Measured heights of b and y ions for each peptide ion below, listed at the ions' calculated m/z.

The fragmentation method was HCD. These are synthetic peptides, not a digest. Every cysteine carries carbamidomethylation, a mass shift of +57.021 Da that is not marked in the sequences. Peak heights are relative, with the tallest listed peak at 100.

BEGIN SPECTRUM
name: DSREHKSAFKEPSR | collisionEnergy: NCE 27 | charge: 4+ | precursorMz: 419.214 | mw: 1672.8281
#m/z (Th)	Rel. Int.	Ion
175.119	14	y1
180.106	26	y3^2
209.094	2	b5^3
262.151	10	y2
308.674	2	y5^2
313.138	5	b5^2
350.529	3	y9^3
359.204	100	y3
377.186	25	b6^2
382.208	2	y6^2
396.204	18	b10^3
417.727	2	y7^2
420.702	4	b7^2
439.218	53	b11^3
456.220	6	b8^2
461.243	16	y8^2
488.246	17	y4
520.274	1	y13^3
525.291	6	y9^2
529.754	27	b9^2
593.802	17	b10^2
616.341	3	y5
625.269	10	b5
658.323	7	b11^2
753.364	2	b6
1058.501	1	b9
END SPECTRUM

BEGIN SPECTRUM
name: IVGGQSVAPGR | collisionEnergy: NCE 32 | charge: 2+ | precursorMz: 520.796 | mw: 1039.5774
#m/z (Th)	Rel. Int.	Ion
175.119	1	y1
213.160	17	b2
270.181	3	b3
329.193	13	y3
400.230	18	y4
455.261	2	b5
464.254	3	y10^2
499.299	9	y5
586.331	22	y6
714.389	5	y7
771.411	8	y8
828.432	100	y9
927.501	10	y10
END SPECTRUM

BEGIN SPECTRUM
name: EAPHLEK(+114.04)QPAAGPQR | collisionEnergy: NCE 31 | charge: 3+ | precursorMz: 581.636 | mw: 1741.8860
#m/z (Th)	Rel. Int.	Ion
175.119	3	y1
201.087	4	b2
348.693	39	y7^2
400.230	6	y3
435.199	2	b4
457.252	21	y4
460.235	6	b7^2
524.265	5	b8^2
528.289	45	y5
533.791	1	y9^2
548.283	4	b5
572.791	2	b9^2
599.326	21	y6
608.309	3	b10^2
643.828	1	b11^2
677.325	9	b6
696.379	100	y7
723.384	3	y12^2
771.910	8	y13^2
824.437	4	y8
919.463	5	b7
1047.522	8	b8
END SPECTRUM

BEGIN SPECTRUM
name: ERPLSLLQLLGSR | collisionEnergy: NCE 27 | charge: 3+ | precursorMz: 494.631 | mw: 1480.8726
#m/z (Th)	Rel. Int.	Ion
175.119	5	y1
216.632	4	y4^2
262.151	4	y2
273.174	4	y5^2
286.151	3	b2
319.172	78	y3
337.203	4	y6^2
348.706	8	b6^2
393.745	3	y7^2
405.248	23	b7^2
432.257	81	y4
469.277	26	b8^2
496.288	3	b4
525.819	15	b9^2
545.341	78	y5
582.361	2	b10^2
583.320	18	b5
673.399	61	y6
696.404	100	b6
786.483	7	y7
809.488	34	b7
937.547	35	b8
1050.631	11	b9
END SPECTRUM

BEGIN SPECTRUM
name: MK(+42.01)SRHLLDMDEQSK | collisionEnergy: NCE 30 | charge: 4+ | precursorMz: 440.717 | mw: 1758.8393
#m/z (Th)	Rel. Int.	Ion
147.113	8	y1
234.145	12	y2
302.153	4	b2
341.676	10	b5^2
341.852	7	b8^3
362.203	5	y3
398.218	19	b6^2
454.760	9	b7^2
491.246	10	y4
512.274	100	b8^2
545.286	3	b4
577.794	4	b9^2
606.273	17	y5
635.308	15	b10^2
682.345	13	b5
699.829	2	b11^2
795.429	4	b6
1023.540	2	b8
END SPECTRUM

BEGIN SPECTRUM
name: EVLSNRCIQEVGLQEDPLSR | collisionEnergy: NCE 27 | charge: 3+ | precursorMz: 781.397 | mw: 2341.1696
#m/z (Th)	Rel. Int.	Ion
175.119	6	y1
229.118	22	b2
236.648	5	y4^2
262.151	7	y2
342.202	6	b3
422.712	7	y7^2
430.208	2	b7^2
472.288	91	y4
479.254	2	y8^2
486.750	3	b8^2
507.764	3	y9^2
550.779	19	b9^2
557.299	6	y10^2
587.315	25	y5
615.301	42	b10^2
664.835	4	b11^2
693.346	11	b12^2
699.378	4	b6
716.357	56	y6
749.888	4	b13^2
844.416	66	y7
859.409	5	b7
878.438	3	b15^2
900.457	3	y15^2
957.500	23	y8
972.493	22	b8
984.478	2	b17^2
1000.995	21	y17^2
1014.521	100	y9
1057.537	32	y18^2
1100.552	16	b9
1113.590	18	y10
1229.594	25	b10
1242.632	11	y11
1328.663	15	b11
1370.691	3	y12
1385.684	14	b12
1498.768	6	b13
END SPECTRUM

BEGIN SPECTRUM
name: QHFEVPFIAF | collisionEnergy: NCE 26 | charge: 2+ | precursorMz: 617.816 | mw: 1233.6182
#m/z (Th)	Rel. Int.	Ion
166.086	36	y1
237.123	64	y2
266.125	3	b2
350.207	6	y3
369.682	23	b6^2
413.193	2	b3
443.216	17	b7^2
499.758	40	b8^2
535.277	20	b9^2
542.236	4	b4
594.329	13	y5
641.304	45	b5
738.357	3	b6
885.425	100	b7
998.509	53	b8
1069.547	14	b9
END SPECTRUM